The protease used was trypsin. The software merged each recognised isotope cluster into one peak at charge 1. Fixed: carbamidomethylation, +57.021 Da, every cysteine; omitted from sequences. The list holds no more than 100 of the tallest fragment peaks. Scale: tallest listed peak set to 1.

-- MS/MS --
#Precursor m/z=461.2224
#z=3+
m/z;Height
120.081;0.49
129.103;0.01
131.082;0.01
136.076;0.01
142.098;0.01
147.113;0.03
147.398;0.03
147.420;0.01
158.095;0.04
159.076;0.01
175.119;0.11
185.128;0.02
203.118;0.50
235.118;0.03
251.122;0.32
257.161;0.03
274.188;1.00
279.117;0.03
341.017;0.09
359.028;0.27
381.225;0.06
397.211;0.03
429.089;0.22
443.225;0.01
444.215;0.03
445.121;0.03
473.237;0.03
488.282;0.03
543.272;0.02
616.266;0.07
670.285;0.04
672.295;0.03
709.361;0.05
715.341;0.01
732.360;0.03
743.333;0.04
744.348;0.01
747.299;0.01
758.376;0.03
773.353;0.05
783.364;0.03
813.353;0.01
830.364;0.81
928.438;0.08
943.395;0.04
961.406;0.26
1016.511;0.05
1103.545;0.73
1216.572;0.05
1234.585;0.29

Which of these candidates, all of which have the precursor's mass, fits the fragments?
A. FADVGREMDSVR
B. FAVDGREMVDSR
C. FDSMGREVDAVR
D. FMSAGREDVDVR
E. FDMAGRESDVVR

It is D, FMSAGREDVDVR. Totals of matched b and y ions: 3 for A, 2 for B, 3 for C, 9 for D and 4 for E.

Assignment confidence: high, 99%
Ion assignments: 120.081 is immonium F | 131.082 is SA-CO internal | 158.095 is y1-NH3 | 159.076 is SA internal | 175.119 is y1 | 251.122 is a2 | 257.161 is y2-NH3 | 274.188 is y2 | 279.117 is b2 | 473.237 is y8^2 | 488.282 is y4 | 543.272 is y10-H2O^2 | 732.360 is y6 | 1016.511 is y9 | 1103.545 is y10 | 1216.572 is y11-H2O | 1234.585 is y11